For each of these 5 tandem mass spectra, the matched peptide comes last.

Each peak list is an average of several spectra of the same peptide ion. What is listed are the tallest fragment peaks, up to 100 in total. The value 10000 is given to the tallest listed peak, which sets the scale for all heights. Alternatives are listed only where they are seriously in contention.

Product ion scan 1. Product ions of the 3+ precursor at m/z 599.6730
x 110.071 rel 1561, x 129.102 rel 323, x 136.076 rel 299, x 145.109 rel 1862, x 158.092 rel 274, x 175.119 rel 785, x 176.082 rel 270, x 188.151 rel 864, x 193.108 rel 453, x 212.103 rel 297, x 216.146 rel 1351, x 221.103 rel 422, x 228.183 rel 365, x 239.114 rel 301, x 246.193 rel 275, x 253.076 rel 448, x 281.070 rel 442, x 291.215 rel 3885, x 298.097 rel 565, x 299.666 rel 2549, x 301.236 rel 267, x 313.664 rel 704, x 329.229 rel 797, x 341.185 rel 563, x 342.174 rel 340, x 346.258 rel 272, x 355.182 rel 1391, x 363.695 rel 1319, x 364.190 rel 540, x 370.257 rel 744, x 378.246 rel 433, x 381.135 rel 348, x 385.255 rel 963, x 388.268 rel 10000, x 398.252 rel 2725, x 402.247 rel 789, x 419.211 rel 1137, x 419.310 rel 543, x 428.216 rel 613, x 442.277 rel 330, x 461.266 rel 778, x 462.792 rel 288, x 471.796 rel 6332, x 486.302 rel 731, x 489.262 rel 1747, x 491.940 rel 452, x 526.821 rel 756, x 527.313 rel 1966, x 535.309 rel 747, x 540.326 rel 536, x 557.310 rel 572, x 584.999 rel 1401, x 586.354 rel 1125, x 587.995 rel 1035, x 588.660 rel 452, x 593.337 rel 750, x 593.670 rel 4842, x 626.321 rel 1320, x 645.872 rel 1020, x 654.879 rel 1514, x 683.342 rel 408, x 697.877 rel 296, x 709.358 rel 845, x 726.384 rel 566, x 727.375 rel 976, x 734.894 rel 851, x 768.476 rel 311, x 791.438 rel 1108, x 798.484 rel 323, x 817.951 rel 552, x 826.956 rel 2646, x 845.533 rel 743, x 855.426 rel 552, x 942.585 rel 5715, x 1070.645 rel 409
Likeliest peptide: [+144.1021]-AIC[+57.0215]HTQPSK[+144.1021]TPLR
Certainty: 0.99
Runners-up: -
Bonds covered: 10 of 12
Identified fragments:
110.071,Imm-H
145.109,tag ion
158.092,y1-NH3
175.119,y1
188.151,a1
216.146,b1
221.103,internal-HT-H2O
239.114,internal-HT
298.097,internal-C[+57.0215]H
301.236,a2
313.664,b4++
329.229,b2
355.182,b5-H2O++
364.190,b5++
385.255,y3
419.211,b6-H2O++
428.216,b6++
461.266,a3
462.792,y7-H2O++
471.796,y7++
486.302,y4
489.262,b3
526.821,y8-H2O++
527.313,y8-NH3++
586.354,y9++
593.670,parent-H2O+++
626.321,b4
645.872,y10-H2O++
654.879,y10++
697.877,b10-H2O++
709.358,b5-H2O
726.384,y11-NH3++
727.375,b5
734.894,y11++
768.476,internal-PSK[+144.1021]TPL
791.438,y12++
845.533,y6
855.426,b6
942.585,y7
1070.645,y8

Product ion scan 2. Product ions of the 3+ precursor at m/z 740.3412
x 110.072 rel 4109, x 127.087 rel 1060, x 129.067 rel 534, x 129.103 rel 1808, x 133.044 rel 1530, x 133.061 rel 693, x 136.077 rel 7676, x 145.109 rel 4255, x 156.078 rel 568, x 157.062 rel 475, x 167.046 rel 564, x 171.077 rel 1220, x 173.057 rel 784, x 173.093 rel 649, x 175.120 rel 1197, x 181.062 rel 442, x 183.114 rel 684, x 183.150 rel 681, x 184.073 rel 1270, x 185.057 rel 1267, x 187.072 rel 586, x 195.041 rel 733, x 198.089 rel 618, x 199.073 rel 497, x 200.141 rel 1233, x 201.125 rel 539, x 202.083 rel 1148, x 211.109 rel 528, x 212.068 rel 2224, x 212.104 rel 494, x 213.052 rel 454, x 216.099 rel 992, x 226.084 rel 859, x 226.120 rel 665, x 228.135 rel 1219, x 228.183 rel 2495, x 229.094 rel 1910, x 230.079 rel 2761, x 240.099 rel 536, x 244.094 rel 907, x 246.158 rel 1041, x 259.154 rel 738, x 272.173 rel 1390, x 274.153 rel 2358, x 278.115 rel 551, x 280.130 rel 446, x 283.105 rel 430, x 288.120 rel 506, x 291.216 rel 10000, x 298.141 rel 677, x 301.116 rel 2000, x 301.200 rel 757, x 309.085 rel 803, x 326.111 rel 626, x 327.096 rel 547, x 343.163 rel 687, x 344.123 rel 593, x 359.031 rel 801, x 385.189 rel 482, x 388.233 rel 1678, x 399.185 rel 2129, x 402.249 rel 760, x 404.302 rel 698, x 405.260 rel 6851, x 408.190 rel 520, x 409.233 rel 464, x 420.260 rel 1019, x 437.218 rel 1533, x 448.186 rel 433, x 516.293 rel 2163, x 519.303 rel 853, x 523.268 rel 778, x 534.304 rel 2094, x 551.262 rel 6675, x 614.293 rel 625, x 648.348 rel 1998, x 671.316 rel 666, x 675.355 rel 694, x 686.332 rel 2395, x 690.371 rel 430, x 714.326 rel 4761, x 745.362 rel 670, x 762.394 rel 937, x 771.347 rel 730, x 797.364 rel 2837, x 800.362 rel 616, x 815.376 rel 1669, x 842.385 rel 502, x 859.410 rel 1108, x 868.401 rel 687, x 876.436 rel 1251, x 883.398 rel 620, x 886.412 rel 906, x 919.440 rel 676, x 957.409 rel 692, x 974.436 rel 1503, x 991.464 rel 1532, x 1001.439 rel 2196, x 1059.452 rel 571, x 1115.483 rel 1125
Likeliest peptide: [+144.1021]-EYNYTADNLDNNNENK[+144.1021]
Certainty: 0.99
Runners-up: -
Bonds covered: 15 of 15
Identified fragments:
136.077,Imm-Y
145.109,tag ion
173.093,internal-TA
187.072,internal-AD
200.141,internal-NL-CO
202.083,internal-DN-CO
216.099,internal-NE-CO
226.084,internal-NE-H2O
228.135,internal-NL
229.094,internal-NN
230.079,internal-DN
244.094,internal-NE
246.158,a1
274.153,b1
278.115,internal-YN
288.120,internal-TAD
291.216,y1
301.116,internal-ADN
343.163,internal-DNL
344.123,internal-DNN
388.233,y2-NH3
405.260,y2
437.218,b2
516.293,y3-H2O
523.268,a3
534.304,y3
551.262,b3
648.348,y4
686.332,a4
714.326,b4
745.362,y5-NH3
762.394,y5
797.364,b5-H2O
815.376,b5
859.410,y6-NH3
868.401,b6-H2O
876.436,y6
883.398,y14-NH3++
886.412,b6
974.436,y7-NH3
991.464,y7
1001.439,b7
1115.483,b8

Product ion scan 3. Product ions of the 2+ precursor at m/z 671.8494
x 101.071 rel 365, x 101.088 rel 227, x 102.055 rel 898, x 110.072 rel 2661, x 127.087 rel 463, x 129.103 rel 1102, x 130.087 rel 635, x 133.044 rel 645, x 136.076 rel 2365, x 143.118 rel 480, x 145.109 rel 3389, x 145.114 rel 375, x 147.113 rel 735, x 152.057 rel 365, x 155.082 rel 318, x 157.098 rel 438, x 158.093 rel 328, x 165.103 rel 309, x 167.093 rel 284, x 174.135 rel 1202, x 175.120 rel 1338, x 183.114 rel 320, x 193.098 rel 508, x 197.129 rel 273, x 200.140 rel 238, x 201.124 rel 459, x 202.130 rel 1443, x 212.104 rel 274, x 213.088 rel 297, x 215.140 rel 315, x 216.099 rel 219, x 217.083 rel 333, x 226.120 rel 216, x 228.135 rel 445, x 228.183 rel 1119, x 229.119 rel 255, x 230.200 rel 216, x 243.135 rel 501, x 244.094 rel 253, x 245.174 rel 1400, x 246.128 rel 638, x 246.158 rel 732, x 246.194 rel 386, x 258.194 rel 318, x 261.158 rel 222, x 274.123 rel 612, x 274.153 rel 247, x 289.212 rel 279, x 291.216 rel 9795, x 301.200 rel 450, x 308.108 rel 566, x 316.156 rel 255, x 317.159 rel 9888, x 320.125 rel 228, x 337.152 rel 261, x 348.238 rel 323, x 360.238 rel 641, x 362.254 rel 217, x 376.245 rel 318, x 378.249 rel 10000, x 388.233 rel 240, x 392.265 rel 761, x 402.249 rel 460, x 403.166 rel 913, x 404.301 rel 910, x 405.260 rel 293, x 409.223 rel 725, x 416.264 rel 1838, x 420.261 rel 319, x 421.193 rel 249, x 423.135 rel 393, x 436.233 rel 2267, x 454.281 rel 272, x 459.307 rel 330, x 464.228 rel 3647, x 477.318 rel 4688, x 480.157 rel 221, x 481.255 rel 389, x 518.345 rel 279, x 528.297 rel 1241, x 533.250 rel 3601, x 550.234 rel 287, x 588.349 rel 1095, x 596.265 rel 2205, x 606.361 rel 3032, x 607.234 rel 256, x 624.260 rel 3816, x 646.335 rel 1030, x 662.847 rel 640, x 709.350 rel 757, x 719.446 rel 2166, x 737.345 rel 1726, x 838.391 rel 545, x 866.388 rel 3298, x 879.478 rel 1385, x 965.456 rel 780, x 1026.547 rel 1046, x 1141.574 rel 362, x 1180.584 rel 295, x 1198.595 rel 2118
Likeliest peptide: [+144.1021]-GDFC[+57.0215]LEVSK[+144.1021]
Certainty: 0.99
Runners-up: -
Bonds covered: 8 of 8
Identified fragments:
102.055,Imm-E
133.044,Imm-C(cam)
145.109,tag ion
174.135,a1
201.124,internal-EV-CO
202.130,b1
215.140,internal-LE-CO
229.119,internal-EV
243.135,internal-LE
246.128,internal-C[+57.0215]L-CO
274.123,internal-C[+57.0215]L
291.216,y1
308.108,internal-FC[+57.0215]
316.156,internal-EVS
317.159,b2
360.238,y2-H2O
378.249,y2
403.166,internal-C[+57.0215]LE
421.193,internal-FC[+57.0215]L
423.135,internal-DFC[+57.0215]
436.233,a3
459.307,y3-H2O
464.228,b3
477.318,y3
550.234,internal-FC[+57.0215]LE
588.349,y4-H2O
596.265,a4
606.361,y4
624.260,b4
662.847,parent-H2O++
709.350,a5
719.446,y5
737.345,b5
838.391,a6
866.388,b6
879.478,y6
965.456,b7
1026.547,y7
1141.574,y8

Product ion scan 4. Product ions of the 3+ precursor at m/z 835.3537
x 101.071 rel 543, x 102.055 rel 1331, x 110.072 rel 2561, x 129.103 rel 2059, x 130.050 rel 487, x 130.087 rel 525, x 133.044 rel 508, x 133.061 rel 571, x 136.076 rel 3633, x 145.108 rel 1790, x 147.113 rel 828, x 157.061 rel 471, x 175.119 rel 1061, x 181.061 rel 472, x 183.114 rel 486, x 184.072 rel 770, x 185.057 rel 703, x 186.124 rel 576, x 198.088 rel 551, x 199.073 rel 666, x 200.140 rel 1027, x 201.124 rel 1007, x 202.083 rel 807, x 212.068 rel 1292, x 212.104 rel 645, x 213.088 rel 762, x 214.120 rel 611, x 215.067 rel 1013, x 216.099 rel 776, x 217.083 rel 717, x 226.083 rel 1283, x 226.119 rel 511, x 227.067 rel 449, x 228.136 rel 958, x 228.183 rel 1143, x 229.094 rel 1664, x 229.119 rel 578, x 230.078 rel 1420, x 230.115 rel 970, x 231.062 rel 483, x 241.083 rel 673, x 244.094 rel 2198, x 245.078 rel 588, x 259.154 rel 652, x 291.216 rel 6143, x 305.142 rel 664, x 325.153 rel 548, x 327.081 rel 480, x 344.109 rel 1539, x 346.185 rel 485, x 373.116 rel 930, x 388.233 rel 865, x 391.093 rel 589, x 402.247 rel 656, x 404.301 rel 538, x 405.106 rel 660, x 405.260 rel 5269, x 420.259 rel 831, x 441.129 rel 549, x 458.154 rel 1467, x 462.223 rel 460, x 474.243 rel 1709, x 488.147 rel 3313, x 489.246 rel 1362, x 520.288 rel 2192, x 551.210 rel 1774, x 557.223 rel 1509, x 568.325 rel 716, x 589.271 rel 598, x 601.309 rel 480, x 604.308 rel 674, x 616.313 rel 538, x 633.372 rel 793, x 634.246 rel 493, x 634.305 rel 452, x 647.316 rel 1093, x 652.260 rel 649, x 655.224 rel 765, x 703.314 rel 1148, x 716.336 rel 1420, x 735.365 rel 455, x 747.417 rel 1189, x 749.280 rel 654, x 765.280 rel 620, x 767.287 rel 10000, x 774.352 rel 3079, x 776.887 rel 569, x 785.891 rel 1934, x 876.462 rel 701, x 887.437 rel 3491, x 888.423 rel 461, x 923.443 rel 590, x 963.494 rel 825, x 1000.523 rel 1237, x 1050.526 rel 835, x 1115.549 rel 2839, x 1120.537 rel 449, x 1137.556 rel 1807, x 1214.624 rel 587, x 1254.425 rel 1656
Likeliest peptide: [+144.1021]-C[+57.0215]MDTDPC[+57.0215]DDISSSENIDNK[+144.1021]
Certainty: 0.99
Runners-up: -
Bonds covered: 14 of 18
Identified fragments:
102.055,Imm-E
133.044,Imm-C(cam)
145.108,tag ion
291.216,y1
305.142,b1
373.116,internal-DPC[+57.0215]
388.233,y2-NH3
391.093,internal-C[+57.0215]DD
405.260,y2
488.147,internal-DPC[+57.0215]D
520.288,y3
551.210,b3
633.372,y4
634.246,b4-H2O
652.260,b4
747.417,y5
749.280,b5-H2O
767.287,b5
876.462,y6
963.494,y7
1050.526,y8
1120.537,y9-NH3
1137.556,y9
1254.425,b9

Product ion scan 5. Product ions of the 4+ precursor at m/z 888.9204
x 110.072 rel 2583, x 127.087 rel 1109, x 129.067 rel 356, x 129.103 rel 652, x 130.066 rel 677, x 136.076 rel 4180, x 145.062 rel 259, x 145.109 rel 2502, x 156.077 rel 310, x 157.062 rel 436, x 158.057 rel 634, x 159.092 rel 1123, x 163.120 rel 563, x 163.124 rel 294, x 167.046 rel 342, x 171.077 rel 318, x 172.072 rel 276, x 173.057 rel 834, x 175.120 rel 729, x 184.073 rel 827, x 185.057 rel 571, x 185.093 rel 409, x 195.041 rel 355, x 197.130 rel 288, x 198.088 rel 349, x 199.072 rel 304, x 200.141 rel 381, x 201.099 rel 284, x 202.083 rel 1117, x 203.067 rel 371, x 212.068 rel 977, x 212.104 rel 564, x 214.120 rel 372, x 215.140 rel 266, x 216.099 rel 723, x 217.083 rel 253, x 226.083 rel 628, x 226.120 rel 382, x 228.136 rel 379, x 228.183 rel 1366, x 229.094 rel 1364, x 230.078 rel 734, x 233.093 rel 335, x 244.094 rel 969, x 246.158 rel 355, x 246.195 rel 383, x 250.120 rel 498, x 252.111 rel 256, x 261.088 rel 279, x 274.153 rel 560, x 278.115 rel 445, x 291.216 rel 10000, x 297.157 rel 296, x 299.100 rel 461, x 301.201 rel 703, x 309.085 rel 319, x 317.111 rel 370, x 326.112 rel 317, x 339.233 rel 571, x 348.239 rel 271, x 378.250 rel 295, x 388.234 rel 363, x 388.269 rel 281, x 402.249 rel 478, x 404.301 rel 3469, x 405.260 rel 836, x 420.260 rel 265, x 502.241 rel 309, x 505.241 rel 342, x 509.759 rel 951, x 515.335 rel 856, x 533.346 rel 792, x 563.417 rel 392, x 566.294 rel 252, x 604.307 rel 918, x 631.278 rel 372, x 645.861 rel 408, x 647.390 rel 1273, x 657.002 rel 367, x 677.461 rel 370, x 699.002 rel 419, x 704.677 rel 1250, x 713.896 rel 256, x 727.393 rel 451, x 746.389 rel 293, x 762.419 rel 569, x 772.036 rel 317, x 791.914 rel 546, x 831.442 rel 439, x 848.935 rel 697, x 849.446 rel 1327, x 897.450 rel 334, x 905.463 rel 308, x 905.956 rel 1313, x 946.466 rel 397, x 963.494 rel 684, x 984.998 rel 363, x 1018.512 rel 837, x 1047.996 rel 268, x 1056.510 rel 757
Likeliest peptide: [+144.1021]-ENNEK[+144.1021]DK[+144.1021]YENNWDSNNYNSDNEIK[+144.1021]
Certainty: 0.99
Runners-up: -
Bonds covered: 17 of 23
Identified fragments:
136.076,Imm-Y
145.109,tag ion
159.092,Imm-W
184.073,internal-SN-H2O
185.057,internal-DS-H2O
201.099,internal-NN-CO
202.083,internal-SN
203.067,internal-DS
216.099,internal-NE-CO
226.083,internal-NE-H2O
229.094,internal-NN
230.078,internal-DN
244.094,internal-NE
246.158,a1
250.120,internal-NY-CO
274.153,b1
278.115,internal-NY
291.216,y1
299.100,internal-DSN-H2O
317.111,internal-DSN
388.234,internal-K[+144.1021]D
402.249,internal-EK[+144.1021]
404.301,y2
502.241,b3
509.759,b6++
515.335,y3-H2O
533.346,y3
566.294,b10+++
604.307,b11+++
631.278,b4
645.861,b7++
647.390,y4
704.677,b13+++
727.393,b8++
762.419,y5
791.914,b9++
831.442,y6-H2O
848.935,b10++
849.446,y6
897.450,b11-NH3++
905.956,b11++
946.466,y7-NH3
963.494,y7
1018.512,b6
1047.996,b13-NH3++
1056.510,b13++

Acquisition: The sample originates from Plasmodium falciparum. The fragments were produced by HCD.